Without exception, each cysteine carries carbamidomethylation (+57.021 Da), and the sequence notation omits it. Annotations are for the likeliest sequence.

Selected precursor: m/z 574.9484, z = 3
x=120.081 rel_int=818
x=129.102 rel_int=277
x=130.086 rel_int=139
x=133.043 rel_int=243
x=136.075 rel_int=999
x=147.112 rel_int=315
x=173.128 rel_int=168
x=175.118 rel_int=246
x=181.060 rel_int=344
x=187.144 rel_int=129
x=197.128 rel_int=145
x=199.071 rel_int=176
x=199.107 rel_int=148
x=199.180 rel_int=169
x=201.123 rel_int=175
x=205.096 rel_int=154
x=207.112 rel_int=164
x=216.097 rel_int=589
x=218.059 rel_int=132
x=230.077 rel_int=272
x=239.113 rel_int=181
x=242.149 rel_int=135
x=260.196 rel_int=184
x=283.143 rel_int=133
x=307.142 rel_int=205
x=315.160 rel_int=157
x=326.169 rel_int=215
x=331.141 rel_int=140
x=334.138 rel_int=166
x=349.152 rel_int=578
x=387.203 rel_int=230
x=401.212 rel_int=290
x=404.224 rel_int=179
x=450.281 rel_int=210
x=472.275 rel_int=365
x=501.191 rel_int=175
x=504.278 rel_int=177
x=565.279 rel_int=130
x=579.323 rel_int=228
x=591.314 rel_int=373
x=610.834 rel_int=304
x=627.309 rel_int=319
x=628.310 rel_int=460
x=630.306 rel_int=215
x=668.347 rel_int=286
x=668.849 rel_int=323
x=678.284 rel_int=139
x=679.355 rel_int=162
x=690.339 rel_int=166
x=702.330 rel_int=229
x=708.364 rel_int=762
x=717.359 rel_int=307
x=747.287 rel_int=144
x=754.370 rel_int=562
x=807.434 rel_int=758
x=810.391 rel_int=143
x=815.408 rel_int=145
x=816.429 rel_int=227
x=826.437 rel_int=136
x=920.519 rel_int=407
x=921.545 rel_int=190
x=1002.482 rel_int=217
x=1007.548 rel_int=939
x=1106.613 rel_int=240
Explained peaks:
  147.112 y1 +K
  450.281 y3 +FR
  579.323 y4 +E
  708.364 y5 +E
  807.434 y6 +V
  404.224 y6++
  920.519 y7 +L
  1007.548 y8 +S
  504.278 y8++
  1106.613 y9 +V
  610.834 y10++ +N
  668.347 y11++ +N(+0.98)
  754.370 y13++ +GD
  216.097 b2 +SQ
  129.102 y1-H2O
  130.086 y1-NH3
  199.071 b2-NH3
  173.128 int SL-CO
  201.123 int SL
  230.077 int N(+0.98)N
  120.081 imm. F
  668.849 y11++ isotope
Top hit: SQGDN(+0.98)NVSLVEEFRK 90% / SQGDNN(+0.98)VSLVEEFRK 5%
Monoisotopic mass: 1721.8220 Da | Intensity explained: 46% | Bonds covered: 11 of 14 | Protein's organism: Homo sapiens

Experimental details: Species sampled: Homo sapiens. Sample details: strain: K562; treatment: none (nuclear proteome); extract: nuclear extract, FASP digest; method: label-free, SAX fractionation; fraction: SAX pH 8. Protease used: trypsin. MS/MS fragmentation: HCD.